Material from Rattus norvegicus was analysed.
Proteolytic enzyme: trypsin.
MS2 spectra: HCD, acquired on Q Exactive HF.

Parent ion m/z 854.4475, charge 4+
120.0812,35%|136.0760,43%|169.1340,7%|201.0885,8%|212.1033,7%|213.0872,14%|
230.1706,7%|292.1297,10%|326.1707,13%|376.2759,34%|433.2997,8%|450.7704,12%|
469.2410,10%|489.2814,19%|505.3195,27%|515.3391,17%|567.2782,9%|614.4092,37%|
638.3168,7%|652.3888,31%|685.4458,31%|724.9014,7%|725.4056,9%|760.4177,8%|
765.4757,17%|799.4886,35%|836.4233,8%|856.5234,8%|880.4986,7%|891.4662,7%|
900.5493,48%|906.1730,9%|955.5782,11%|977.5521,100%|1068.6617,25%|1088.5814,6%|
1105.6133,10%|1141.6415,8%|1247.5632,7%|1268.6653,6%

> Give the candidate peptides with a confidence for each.
[+229.1629]-VSVVANTPSGPVEAFDFAEYQPDLFEK[+229.1629]
Confidence: very strong, 99%

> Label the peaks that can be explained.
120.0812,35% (Imm-F)|136.0760,43% (Imm-Y)|169.1340,7% (unknown)|201.0885,8% (EA internal)|212.1033,7% (unknown)|213.0872,14% (PD internal)|
230.1706,7% (cleaved tag)|292.1297,10% (YQ internal)|326.1707,13% (PVE internal)|376.2759,34% (y1)|433.2997,8% (unknown)|450.7704,12% (unknown)|
469.2410,10% (unknown)|489.2814,19% (y6(2+))|505.3195,27% (y2)|515.3391,17% (b3)|567.2782,9% (PSGPVE internal)|614.4092,37% (b4)|
638.3168,7% (unknown)|652.3888,31% (y3)|685.4458,31% (b5)|724.9014,7% (unknown)|725.4056,9% (unknown)|760.4177,8% (unknown)|
765.4757,17% (y4)|799.4886,35% (b6)|836.4233,8% (unknown)|856.5234,8% (unknown)|880.4986,7% (y5)|891.4662,7% (unknown)|
900.5493,48% (unknown)|906.1730,9% (unknown)|955.5782,11% (unknown)|977.5521,100% (y6)|1068.6617,25% (unknown)|1088.5814,6% (y7-17)|
1105.6133,10% (y7)|1141.6415,8% (b10)|1247.5632,7% (unknown)|1268.6653,6% (y8)

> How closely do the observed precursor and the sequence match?
With a calculated m/z of 854.4432, the error comes to +5.0 ppm.

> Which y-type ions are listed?
y1, y2, y3, y4, y5, y6, y7 and y8.

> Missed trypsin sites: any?
None present.

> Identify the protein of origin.
Collagen alpha-3(VI) chain (Col6a3, A0A8I6AHL9), residues 1884 to 1910 (other genes whose proteins hold it: 1).